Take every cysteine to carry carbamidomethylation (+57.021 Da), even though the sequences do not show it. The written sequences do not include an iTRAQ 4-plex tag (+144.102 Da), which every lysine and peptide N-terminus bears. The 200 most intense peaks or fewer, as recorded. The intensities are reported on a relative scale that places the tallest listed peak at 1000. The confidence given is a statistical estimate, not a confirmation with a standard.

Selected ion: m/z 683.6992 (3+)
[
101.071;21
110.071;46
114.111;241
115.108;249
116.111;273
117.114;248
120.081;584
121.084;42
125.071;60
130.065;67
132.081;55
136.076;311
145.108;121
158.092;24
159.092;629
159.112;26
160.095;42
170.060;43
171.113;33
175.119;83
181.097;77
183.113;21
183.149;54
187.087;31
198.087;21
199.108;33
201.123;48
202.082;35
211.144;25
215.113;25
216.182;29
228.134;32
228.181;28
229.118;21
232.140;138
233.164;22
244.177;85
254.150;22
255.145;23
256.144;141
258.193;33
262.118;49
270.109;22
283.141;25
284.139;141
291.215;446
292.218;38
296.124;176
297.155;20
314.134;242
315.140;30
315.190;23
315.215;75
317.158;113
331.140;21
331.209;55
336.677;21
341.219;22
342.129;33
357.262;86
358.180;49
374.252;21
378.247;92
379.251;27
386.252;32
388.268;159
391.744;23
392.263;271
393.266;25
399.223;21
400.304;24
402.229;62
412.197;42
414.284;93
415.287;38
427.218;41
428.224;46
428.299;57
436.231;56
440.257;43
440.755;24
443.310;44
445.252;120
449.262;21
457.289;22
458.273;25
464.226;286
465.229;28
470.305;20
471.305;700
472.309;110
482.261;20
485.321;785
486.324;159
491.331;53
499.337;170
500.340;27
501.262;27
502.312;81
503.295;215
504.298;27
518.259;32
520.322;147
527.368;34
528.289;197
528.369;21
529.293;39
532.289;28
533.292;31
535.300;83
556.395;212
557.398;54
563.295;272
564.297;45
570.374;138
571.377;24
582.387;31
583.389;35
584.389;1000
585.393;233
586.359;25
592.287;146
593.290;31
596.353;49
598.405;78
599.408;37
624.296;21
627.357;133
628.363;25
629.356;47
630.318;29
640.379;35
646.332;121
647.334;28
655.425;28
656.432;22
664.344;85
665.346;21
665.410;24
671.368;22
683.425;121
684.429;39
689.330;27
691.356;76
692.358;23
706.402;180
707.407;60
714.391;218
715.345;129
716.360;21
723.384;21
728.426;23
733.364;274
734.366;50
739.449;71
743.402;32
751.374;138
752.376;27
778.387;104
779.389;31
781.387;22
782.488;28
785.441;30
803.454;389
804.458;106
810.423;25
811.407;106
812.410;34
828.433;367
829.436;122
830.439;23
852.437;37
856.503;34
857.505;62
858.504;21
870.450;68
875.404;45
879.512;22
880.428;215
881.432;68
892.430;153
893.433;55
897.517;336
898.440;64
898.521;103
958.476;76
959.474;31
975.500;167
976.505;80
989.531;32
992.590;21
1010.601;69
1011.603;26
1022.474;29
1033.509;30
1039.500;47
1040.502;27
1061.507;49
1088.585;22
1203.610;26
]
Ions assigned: 114.111: tag reporter; 115.108: tag reporter; 116.111: tag reporter; 117.114: tag reporter; 120.081: immonium F; 121.084: immonium F isotope; 145.108: whole tag; 158.092: y(1)-NH3; 175.119: y(1); 215.113: y(2)-NH3; 216.182: a(1); 232.140: y(2); 244.177: b(1); 296.124: int. PTD-H2O; 314.134: int. PTD; 315.140: int. PTD isotope; 331.209: y(3); 341.219: int. LNL; 357.262: b(2); 427.218: int. LPTD; 428.224: y(4)-NH3; 443.310: a(3); 445.252: y(4); 471.305: b(3); 472.309: b(3) isotope; 528.289: y(5)-CH4SO; 529.293: y(5)-CH4SO isotope; 556.395: a(4); 557.398: a(4) isotope; 584.389: b(4); 585.393: b(4) isotope; 592.287: y(5); 593.290: y(5) isotope; 627.357: y(6)-CH4SO; 628.363: y(6)-CH4SO isotope; 691.356: y(6); 692.358: y(6) isotope; 714.391: y(7)-CH4SO; 733.364: y(13)++; 778.387: y(7); 779.389: y(7) isotope; 781.387: y(14)-NH3++; 782.488: b(6); 828.433: y(8)-CH4SO; 829.436: y(8)-CH4SO isotope; 830.439: y(8)-CH4SO 2nd isotope; 875.404: y(8)-NH3; 879.512: b(7)-H2O; 892.430: y(8); 893.433: y(8) isotope; 897.517: b(7); 898.521: b(7) isotope; 975.500: y(9)-CH4SO; 976.505: y(9)-CH4SO isotope; 992.590: b(8)-H2O; 1010.601: b(8); 1011.603: b(8) isotope; 1022.474: y(9)-NH3; 1039.500: y(9); 1040.502: y(9) isotope; 1088.585: y(10)-CH4SO; 1203.610: y(11)-CH4SO
Interpretation: VLNLPTDLFNSVM(+15.99)NVGR (prob. 99%)
Mods: oxidation on M13 | Calculated mass: 2048.0846 Da | Bond coverage: 15 of 16 | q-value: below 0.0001 | Protein's organism: Mus musculus | Residues whose order the peaks leave open: P5-T6

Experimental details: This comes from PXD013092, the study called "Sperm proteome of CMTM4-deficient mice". Taxonomy: Mus musculus. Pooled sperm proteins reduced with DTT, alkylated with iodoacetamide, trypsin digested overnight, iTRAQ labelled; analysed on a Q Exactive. Protein cleavage by trypsin. MS/MS acquired on Q Exactive.